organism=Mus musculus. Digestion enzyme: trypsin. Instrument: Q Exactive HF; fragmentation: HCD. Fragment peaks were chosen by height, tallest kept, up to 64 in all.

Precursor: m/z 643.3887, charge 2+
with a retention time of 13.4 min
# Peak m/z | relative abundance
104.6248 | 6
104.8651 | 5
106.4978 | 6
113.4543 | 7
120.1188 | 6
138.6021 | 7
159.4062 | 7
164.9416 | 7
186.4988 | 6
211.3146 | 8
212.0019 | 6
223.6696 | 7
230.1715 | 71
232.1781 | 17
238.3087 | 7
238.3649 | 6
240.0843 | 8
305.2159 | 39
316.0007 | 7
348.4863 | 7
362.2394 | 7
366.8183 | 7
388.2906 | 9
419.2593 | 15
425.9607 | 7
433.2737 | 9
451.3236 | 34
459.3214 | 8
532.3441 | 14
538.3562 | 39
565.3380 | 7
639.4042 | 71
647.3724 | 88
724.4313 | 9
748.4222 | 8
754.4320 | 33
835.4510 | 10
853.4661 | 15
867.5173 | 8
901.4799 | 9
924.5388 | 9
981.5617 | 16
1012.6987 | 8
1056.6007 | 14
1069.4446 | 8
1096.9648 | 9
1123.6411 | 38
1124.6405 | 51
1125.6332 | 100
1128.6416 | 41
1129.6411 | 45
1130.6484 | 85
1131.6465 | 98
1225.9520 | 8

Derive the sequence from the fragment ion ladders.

From precursor m/z 643.3887 and charge 2+, the neutral mass comes to 1284.763 Da.

Stepping through the y ions from the C-terminus, beginning from water plus a proton (19.018):
y1 451.3236: +432.3058 = K(+304.21)
y2 538.3562: +87.0326 = S
y3 639.4042: +101.0480 = T
y4 754.4320: +115.0278 = D
y5 867.5173: +113.0853 = L/I
y6 924.5388: +57.0215 = G
MH+ exceeds the last y ion by 361.23, corresponding to G with the terminal +304.21

b-ion series, N-terminus onward, starting at 1.007 (a proton):
b1 362.2394: +361.2321 = G with the terminal +304.21
b2 419.2593: +57.0199 = G
b3 532.3441: +113.0848 = L/I
b4 647.3724: +115.0283 = D
b5 748.4222: +101.0498 = T
b6 835.4510: +87.0288 = S
(MH+ - H2O) less the final b ion: 432.31 = K(+304.21)

The assignment is (+304.21)-GGLDTSK(+304.21), and calculation gives its mass as 1284.753 Da. Caveat: nothing in these steps tells L from I.

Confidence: confident, 99%
Fragment assignments: intact tag at 305.2159; b1 at 362.2394; b2 at 419.2593; y1 at 451.3236; b3 at 532.3441; y2 at 538.3562; y3 at 639.4042; b4 at 647.3724; b5 at 748.4222; y4 at 754.4320; b6 at 835.4510; y5 at 867.5173; y6 at 924.5388